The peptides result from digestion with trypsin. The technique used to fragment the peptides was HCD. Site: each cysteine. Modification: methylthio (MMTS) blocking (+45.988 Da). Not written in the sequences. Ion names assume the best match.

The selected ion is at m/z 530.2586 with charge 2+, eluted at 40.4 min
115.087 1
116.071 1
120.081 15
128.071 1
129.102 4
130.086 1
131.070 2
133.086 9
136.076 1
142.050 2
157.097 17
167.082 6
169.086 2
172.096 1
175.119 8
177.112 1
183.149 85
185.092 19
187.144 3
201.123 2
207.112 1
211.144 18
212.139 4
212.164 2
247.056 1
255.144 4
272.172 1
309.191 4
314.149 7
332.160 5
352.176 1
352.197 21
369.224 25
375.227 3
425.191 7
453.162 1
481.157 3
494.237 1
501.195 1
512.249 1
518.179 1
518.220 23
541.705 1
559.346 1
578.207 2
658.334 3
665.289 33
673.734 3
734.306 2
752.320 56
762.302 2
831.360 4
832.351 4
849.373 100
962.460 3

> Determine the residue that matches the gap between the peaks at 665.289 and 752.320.
The observed gap, 87.031, agrees with the residue mass of serine (S), 87.032.

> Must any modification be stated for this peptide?
None to report.

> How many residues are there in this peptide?
The peptide has 9 residues.

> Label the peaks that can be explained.
* 175.119 = y1 +R
* 272.172 = y2 +P
* 369.224 = y3 +P
* 518.220 = y4 +C
* 665.289 = y5 +F
* 752.320 = y6 +S
* 849.373 = y7 +P
* 425.191 = y7++
* 962.460 = y8 +L
* 211.144 = b2 +PL
* 255.144 = y2-NH3
* 352.197 = y3-NH3
* 501.195 = y4-NH3
* 734.306 = y6-H2O
* 831.360 = y7-H2O
* 832.351 = y7-NH3
* 183.149 = a2
* 157.097 = internal PS-CO
* 167.082 = internal PS-H2O
* 185.092 = internal PS
* 247.056 = internal CP
* 314.149 = internal PSF-H2O
* 332.160 = internal PSF
* 481.157 = internal PSFC
* 578.207 = internal PSFCP
* 120.081 = imm. F

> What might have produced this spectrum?
PLPSFCPPR (prob. 0.99)